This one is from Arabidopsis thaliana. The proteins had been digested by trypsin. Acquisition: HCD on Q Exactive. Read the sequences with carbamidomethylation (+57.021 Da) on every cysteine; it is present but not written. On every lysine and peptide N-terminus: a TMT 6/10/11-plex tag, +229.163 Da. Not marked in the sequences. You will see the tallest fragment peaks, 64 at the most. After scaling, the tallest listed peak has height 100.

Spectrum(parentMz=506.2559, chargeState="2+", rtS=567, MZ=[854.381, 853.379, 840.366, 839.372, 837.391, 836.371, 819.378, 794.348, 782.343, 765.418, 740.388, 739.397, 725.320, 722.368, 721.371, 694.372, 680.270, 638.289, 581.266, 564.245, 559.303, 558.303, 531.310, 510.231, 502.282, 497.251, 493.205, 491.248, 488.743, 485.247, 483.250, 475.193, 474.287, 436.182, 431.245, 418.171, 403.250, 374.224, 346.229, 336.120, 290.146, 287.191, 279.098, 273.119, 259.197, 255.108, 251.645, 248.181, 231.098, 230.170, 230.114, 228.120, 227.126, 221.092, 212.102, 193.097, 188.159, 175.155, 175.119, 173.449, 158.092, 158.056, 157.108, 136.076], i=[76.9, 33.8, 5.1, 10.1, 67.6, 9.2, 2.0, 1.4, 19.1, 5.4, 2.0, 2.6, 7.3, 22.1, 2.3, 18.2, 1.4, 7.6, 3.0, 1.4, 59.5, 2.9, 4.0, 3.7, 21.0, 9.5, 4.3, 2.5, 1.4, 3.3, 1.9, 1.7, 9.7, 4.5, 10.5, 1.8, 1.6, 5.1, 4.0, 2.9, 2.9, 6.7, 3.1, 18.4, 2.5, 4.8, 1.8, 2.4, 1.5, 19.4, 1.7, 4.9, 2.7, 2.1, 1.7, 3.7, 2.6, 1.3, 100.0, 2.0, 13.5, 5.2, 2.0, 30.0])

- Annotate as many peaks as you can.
  y1 175.119, y2 290.146, y4 510.231, y5 581.266, y6 638.289, y7 725.320, b1 287.191, b2 374.224, b3 431.245, b4 502.282, b5 559.303, b6 722.368, b7 837.391, y1-H2O 157.108, y1-NH3 158.092, y2-NH3 273.119, y3-NH3 436.182, y4-NH3 493.205, y5-NH3 564.245, b7-H2O 819.378, a1 259.197, a2 346.229, a3 403.250, a4 474.287, a5 531.310, a6 694.372, parent-H2O^2+ 497.251, internal GY-CO 193.097, internal GY 221.092, internal YD 279.098, internal GYD 336.120, imm(Y) 136.076, intact tag 230.170

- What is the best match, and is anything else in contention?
  GSGAGYDR
Estimated confidence: 99%

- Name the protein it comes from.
  Proteasome subunit alpha type-6-B (PAA2, O81147), residues 4 to 11 (not unique: other genes encoding it, 3).

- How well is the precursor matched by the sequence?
  The error is -1.2 ppm, given a calculated m/z of 506.2565.

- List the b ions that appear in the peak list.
  b1, b2, b3, b4, b5, b6 and b7.

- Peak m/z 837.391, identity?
  The identity of the m/z 837.391 peak is b7: the first 7 residues (GSGAGYD), charge 1+.